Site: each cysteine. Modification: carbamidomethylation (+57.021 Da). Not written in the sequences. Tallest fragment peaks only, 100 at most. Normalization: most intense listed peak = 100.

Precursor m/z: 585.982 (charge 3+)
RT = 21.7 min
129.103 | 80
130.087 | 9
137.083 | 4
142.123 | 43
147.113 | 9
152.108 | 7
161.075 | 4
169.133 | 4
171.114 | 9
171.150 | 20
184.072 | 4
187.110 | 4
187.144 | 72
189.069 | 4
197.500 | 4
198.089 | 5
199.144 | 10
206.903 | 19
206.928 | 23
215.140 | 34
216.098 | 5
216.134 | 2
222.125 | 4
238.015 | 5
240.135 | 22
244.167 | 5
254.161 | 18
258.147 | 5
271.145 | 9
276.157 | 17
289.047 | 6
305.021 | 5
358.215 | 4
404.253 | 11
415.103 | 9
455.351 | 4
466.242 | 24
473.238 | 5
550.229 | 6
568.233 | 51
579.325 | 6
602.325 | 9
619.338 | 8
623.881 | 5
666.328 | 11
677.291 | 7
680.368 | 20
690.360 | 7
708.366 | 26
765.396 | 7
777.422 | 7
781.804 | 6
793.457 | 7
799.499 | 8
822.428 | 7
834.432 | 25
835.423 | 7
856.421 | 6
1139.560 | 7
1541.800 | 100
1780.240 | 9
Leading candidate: ITPRPDLEGSASQKEK
Reliability: 99%
Other contenders: none
Share of listed intensity explained: 55%
Bonds covered: 9 of 15
Measured neutral mass: 1754.924 Da
Peak labels: 129.103 y1-H2O, 130.087 y1-NH3, 147.113 y1, 187.144 a2, 198.089 int GSA-H2O, 215.140 b2, 216.098 int GSA, 258.147 y2-H2O, 276.157 y2, 404.253 y3, 466.242 int PRPD, 473.238 y9-H2O++, 579.325 int PRPDL, 602.325 y5-NH3, 619.338 y5, 680.368 b6, 708.366 int PRPDLE, 777.422 y7, 793.457 b7, 834.432 y8, 1541.800 y14

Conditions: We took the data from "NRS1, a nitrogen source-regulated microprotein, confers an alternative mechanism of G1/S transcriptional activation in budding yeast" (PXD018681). Sampled organism(s): Saccharomyces cerevisiae. The sample: strain: S288C (BY4741); material: cells; extract: anti-MYC immunoprecipitate. Enzymatic digestion was performed using trypsin. These spectra were measured on Q Exactive HF.